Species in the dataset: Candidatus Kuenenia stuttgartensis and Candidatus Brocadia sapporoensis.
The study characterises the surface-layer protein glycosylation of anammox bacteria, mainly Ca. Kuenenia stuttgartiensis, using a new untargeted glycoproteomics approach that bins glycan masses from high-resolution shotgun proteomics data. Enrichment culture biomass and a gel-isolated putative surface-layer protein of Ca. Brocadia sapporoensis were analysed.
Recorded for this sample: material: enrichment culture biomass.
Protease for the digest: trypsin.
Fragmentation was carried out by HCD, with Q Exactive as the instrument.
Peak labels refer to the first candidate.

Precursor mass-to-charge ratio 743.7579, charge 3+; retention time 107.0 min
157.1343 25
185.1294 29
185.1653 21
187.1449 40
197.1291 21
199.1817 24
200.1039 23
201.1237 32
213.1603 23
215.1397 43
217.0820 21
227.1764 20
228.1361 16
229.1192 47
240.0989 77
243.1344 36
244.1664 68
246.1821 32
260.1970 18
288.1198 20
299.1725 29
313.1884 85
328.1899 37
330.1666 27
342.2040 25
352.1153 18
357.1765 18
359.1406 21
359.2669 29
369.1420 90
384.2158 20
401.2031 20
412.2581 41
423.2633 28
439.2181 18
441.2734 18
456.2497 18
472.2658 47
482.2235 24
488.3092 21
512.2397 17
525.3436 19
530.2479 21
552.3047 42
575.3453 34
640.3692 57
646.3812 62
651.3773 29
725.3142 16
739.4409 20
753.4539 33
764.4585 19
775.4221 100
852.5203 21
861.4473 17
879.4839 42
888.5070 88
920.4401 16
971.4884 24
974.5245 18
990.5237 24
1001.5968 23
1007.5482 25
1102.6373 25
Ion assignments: y2 (246.1821) | y3 (359.2669) | y4 (488.3092) | y5 (575.3453) | y6 (646.3812) | y7 (775.4221) | y8 (888.5070) | y9 (1001.5968) | y10 (1102.6373) | b2 (185.1294) | b3 (313.1884) | b4 (412.2581) | b5 (525.3436) | b6 (640.3692) | b7 (753.4539) | b8 (852.5203) | a2 (157.1343) | internal-EAS (288.1198) | internal-AQV (299.1725) | internal-VLD (328.1899) | internal-SEL (330.1666) | internal-LDI (342.2040) | internal-LEAS (401.2031) | internal-VLDI (441.2734) | internal-QVLD (456.2497)
What it could be: {"IAQVLDIVSGMTLLEASELVK": 0.99}
Theoretical neutral mass: 2228.2338 Da; Intensity explained: 44%; Backbone bonds with an ion: 16 of 20; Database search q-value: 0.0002; Protein match: Large ribosomal subunit protein bL12 (rplL, Q1Q129); Protein's organism: Kuenenia stuttgartiensis